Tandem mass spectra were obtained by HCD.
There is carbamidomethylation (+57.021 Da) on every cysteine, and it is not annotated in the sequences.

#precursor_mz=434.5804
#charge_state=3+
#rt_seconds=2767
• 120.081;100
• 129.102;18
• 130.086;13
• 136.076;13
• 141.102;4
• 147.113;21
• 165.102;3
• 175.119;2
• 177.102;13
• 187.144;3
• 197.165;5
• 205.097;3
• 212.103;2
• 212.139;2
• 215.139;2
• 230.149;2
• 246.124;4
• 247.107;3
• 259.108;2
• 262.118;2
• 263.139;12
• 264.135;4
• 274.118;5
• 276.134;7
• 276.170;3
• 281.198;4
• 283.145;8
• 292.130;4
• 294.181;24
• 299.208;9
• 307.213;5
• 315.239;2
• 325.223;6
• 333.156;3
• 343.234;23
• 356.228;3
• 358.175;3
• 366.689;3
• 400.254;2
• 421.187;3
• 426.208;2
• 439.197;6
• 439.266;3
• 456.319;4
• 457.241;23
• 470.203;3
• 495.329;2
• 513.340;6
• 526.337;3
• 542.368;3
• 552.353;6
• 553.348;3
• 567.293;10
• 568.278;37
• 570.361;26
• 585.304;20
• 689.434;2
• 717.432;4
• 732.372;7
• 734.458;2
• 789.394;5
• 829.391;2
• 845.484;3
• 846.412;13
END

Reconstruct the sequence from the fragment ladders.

In neutral form, the 3+ precursor at m/z 434.5804 has a mass of 1300.719 Da.

y-ion ladder, read starting at the C-terminus, from H2O plus a proton (19.018):
y1 147.113: +128.095 = K
y2 294.181: +147.068 = F
y3 457.241: +163.060 = Y
y4 585.304: +128.063 = Q
y5 732.372: +147.068 = F
y6 789.394: +57.022 = G
y7 846.412: +57.018 = G
Delta mass, final y ion to intact peptide (MH+): 455.31 = an unresolved gap

b series, reading in from the N-terminus, initial value a proton (1.007):
b2 230.149: +229.142 = tentatively K + T, order unknown
b3 343.234: +113.085 = L/I
b4 456.319: +113.085 = L/I
b5 513.340: +57.021 = G
b6 570.361: +57.021 = G
b7 717.432: +147.071 = F
b8 845.484: +128.052 = Q
Interval from the last b ion to the full peptide (MH+ less H2O): 438.23 = an unresolved gap

Sequence with mass gaps: (229.142 Da)LLGGFQYFK. Any L could be I.

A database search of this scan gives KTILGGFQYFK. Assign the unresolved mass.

Gap 229.142 -> KT (229.143)
The peptide's calculated mass is 1300.718 Da.

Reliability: near certain, 99%
Peak assignments:
120.081 immonium F
568.278 y4-NH3
570.361 b6
294.181 y2
343.234 b3
457.241 y3
147.113 y1
585.304 y4
129.102 y1-H2O
130.086 y1-NH3
177.102 internal GF-CO
136.076 immonium Y
846.412 y7
567.293 y4-H2O
276.134 internal FQ
732.372 y5
552.353 b6-H2O
325.223 b3-H2O
439.197 internal FQY
513.340 b5
789.394 y6
717.432 b7
264.135 internal QY-CO
456.319 b4
292.130 internal QY
366.689 y5++
276.170 y2-H2O
542.368 a6
358.175 y5-NH3++
205.097 internal GF
333.156 internal GFQ
187.144 internal TI-CO
845.484 b8
495.329 b5-H2O
230.149 b2
829.391 y7-NH3
215.139 internal TI
212.139 b2-H2O
689.434 a7
315.239 a3
262.118 internal GGF